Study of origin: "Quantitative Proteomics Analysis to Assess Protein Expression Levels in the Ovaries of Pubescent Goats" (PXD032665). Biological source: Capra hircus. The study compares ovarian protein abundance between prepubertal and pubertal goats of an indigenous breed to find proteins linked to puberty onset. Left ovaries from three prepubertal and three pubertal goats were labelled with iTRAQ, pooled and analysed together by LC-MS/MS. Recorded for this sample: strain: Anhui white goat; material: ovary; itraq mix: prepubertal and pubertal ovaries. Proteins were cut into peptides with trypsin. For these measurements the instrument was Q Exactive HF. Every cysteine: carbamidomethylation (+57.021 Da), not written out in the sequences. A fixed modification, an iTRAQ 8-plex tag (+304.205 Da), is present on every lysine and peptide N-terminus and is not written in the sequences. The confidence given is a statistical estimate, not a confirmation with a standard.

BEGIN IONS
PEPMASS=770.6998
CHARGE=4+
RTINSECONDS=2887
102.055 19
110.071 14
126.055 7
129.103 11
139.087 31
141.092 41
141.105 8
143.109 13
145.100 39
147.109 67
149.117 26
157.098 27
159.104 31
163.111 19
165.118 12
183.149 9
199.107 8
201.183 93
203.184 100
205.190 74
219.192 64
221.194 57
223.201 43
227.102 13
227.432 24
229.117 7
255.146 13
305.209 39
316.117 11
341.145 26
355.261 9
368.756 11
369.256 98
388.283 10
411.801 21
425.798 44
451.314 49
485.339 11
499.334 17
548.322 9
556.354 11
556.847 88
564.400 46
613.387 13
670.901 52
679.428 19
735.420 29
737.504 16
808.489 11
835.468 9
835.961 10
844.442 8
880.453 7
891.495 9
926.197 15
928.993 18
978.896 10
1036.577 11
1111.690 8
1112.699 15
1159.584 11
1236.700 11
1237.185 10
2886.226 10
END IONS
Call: KIFDIDEAEEGIKDLK
Estimated confidence: almost certain
Alternative assignments: none
PTMs: only the fixed ones
Formula: C111[13C]28H231N31[15N]4O41
Explained intensity: 34%
Backbone bonds with an ion: 12 of 15
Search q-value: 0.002
Precursor neutral mass: 3078.770 Da
Order not fixed by the main ion series: A8-E9, E10-I12
Annotated peaks:
- E immonium, 102.055
- cleaved tag, 305.209
- b1++, 369.256
- b2++, 425.798
- y1, 451.314
- b3++, 499.334
- y4++, 556.354
- b4++, 556.847
- y2, 564.400
- b5++, 613.387
- b6++, 670.901
- y3, 679.428
- b7++, 735.420
- b1, 737.504
- b9++, 835.468
- b4, 1112.699